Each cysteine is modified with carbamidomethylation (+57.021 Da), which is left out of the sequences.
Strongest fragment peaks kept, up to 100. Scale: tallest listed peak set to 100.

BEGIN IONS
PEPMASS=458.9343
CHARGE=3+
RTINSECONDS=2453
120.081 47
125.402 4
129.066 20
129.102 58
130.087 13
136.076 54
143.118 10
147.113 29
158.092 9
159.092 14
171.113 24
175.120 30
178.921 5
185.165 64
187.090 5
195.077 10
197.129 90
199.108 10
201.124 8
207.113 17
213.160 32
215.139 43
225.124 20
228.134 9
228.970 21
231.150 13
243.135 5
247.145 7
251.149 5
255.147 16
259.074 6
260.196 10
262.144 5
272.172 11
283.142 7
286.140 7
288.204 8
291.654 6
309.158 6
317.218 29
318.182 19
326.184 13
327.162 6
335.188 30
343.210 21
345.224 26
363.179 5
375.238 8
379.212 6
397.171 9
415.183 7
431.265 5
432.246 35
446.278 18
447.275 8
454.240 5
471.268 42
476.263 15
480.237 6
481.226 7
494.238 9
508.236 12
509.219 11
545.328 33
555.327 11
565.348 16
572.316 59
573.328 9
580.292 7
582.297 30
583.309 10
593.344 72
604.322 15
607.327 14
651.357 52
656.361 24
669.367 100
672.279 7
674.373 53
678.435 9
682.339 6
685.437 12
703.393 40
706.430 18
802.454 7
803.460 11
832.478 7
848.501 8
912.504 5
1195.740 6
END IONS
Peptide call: KFVAFIPTQAPR [0.99]
Chemical formula: C66H103N17O15 | Bond coverage: 9 of 11 | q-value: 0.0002
Annotation:
m/z 175.120: y1
m/z 272.172: y2
m/z 343.210: y3
m/z 471.268: y4
m/z 572.316: y5
m/z 669.367: y6
m/z 335.188: y6 2+
m/z 375.238: b3
m/z 446.278: b4
m/z 593.344: b5
m/z 706.430: b6
m/z 158.092: y1-NH3
m/z 255.147: y2-NH3
m/z 326.184: y3-NH3
m/z 454.240: y4-NH3
m/z 651.357: y6-H2O
m/z 912.504: y8-NH3
m/z 565.348: a5
m/z 678.435: a6
m/z 318.182: int FVA
m/z 431.265: int VAFI
m/z 120.081: imm. F

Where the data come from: Conditions of this sample: organism: Metallosphaera javensis; material: whole cells; treatment: none (host monoculture). The peptides come from proteins digested with trypsin. The measurements used Orbitrap Exploris 480 as the mass spectrometer and HCD for fragmentation.